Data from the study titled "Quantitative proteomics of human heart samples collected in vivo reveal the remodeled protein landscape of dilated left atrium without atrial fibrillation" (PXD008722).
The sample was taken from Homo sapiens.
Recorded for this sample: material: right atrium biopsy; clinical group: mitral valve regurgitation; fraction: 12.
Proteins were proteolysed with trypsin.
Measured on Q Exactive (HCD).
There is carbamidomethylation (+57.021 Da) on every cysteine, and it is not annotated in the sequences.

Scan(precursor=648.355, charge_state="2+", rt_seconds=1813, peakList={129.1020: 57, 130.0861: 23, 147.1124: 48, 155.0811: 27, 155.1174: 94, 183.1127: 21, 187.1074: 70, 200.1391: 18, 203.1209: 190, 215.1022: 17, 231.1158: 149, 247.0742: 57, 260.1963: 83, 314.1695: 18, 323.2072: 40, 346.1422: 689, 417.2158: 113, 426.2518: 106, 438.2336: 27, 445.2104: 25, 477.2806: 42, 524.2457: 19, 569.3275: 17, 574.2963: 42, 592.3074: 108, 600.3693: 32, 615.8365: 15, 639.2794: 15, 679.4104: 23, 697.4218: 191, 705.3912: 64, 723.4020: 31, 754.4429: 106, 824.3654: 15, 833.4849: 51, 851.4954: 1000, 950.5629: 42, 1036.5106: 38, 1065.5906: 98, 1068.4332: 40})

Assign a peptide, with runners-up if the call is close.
{"VMDVPGPPKDLK": "99%"}

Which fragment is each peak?
129.1020 is y1-H2O, 130.0861 is y1-NH3, 147.1124 is y1, 155.0811 is int PG, 187.1074 is int DV-CO, 203.1209 is a2, 215.1022 is int DV, 231.1158 is b2, 247.0742 is int MD, 260.1963 is y2, 323.2072 is int PPK, 346.1422 is b3, 417.2158 is a4, 426.2518 is y8(2+), 438.2336 is int PPKD, 445.2104 is b4, 477.2806 is int PGPPK, 592.3074 is int PGPPKD, 600.3693 is y5, 679.4104 is y6-H2O, 697.4218 is y6, 754.4429 is y7, 833.4849 is y8-H2O, 851.4954 is y8, 950.5629 is y9, 1036.5106 is b10, 1065.5906 is y10

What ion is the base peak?
Identity of m/z 851.4954: y8 - the last 8 residues (PGPPKDLK), charge 1+.

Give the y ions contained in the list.
y1, y2, y5, y6, y7, y8, y9 and y10.

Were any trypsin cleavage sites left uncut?
Missed cleavage count: 1; located after K9.

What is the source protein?
Titin (TTN, Q8WZ42), residues 16835 to 16846.